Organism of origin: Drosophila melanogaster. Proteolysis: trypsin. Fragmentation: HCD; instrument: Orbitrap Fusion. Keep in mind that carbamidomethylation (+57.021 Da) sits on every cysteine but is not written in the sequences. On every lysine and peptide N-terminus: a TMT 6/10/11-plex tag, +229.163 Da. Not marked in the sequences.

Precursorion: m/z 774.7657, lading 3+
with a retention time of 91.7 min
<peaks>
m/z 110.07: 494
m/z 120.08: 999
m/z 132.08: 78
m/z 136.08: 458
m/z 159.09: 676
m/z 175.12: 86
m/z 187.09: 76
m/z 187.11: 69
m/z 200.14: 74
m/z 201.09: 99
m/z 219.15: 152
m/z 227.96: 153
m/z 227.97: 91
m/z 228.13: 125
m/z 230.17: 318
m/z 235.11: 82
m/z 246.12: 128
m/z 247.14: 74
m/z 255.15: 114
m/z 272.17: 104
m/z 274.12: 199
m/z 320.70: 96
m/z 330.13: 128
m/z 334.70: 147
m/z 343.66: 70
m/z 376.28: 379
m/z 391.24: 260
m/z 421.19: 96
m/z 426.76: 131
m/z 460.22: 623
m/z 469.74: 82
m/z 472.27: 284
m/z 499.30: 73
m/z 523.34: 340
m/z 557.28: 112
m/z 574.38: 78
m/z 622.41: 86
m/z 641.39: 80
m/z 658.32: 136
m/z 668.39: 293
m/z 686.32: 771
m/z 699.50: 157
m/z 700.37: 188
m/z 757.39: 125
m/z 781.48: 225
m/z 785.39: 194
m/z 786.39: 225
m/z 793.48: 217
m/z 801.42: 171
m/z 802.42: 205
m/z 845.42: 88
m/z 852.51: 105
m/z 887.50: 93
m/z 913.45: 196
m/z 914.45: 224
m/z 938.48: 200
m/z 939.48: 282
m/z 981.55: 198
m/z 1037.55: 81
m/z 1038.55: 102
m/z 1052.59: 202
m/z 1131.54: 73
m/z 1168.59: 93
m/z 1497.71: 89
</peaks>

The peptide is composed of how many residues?
17 residues.

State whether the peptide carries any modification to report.
None to report.

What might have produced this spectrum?
1. QNPVLAEAYSNLGNVFK - 0.99

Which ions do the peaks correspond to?
m/z 120.08: immonium F
m/z 136.08: immonium Y
m/z 230.17: cleaved tag
m/z 376.28: y1
m/z 472.27: b2
m/z 523.34: y2
m/z 622.41: y3
m/z 668.39: b4
m/z 781.48: b5
m/z 793.48: y5
m/z 852.51: b6
m/z 981.55: b7
m/z 1052.59: b8

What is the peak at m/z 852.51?
The peak at m/z 852.51 is the ion b6, which here means the first 6 residues (QNPVLA), charge 1+.